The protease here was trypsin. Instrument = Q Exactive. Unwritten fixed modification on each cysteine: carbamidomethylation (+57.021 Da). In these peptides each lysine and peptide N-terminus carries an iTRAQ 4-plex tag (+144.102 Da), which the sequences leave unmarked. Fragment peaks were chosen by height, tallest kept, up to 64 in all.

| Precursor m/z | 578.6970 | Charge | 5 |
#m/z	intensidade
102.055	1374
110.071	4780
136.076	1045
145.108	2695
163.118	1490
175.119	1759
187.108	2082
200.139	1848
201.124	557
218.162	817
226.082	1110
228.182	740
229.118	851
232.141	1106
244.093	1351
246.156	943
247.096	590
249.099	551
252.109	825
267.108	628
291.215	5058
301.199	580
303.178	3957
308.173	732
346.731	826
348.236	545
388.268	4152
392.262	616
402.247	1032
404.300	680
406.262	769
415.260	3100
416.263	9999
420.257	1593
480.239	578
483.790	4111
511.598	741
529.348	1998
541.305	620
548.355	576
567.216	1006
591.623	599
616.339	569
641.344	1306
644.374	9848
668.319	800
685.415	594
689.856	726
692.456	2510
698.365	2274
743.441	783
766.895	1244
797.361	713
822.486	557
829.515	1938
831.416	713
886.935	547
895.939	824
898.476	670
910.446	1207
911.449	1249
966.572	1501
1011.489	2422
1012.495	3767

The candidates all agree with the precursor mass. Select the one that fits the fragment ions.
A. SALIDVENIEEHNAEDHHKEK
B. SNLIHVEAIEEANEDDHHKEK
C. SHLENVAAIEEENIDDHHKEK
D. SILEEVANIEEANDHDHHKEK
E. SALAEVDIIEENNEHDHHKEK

Which one? A, SALIDVENIEEHNAEDHHKEK. Matched b and y ions: 21 for A, 10 for B, 10 for C, 10 for D and 13 for E.

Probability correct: 0.99
What each peak is:
m/z 102.06: E immonium
m/z 110.07: H immonium
m/z 145.11: whole tag
m/z 201.12: ID-CO internal
m/z 226.08: EN-H2O internal
m/z 229.12: ID internal
m/z 232.14: b1
m/z 244.09: EN internal
m/z 249.10: EH-H2O internal
m/z 252.11: HN internal
m/z 267.11: EH internal
m/z 291.22: y1
m/z 303.18: b2
m/z 346.73: y3 2+
m/z 388.27: a3
m/z 402.25: y2-H2O
m/z 415.26: y4 2+
m/z 416.26: b3
m/z 420.26: y2
m/z 483.79: y5 2+
m/z 511.60: y10 3+
m/z 529.35: b4
m/z 541.31: y6 2+
m/z 641.34: y8 2+
m/z 644.37: b5
m/z 689.86: y9-NH3 2+
m/z 692.46: y3
m/z 698.37: y9 2+
m/z 743.44: b6
m/z 766.90: y10 2+
m/z 829.52: y4
m/z 831.42: y11 2+
m/z 886.94: y12-H2O 2+
m/z 895.94: y12 2+
m/z 966.57: y5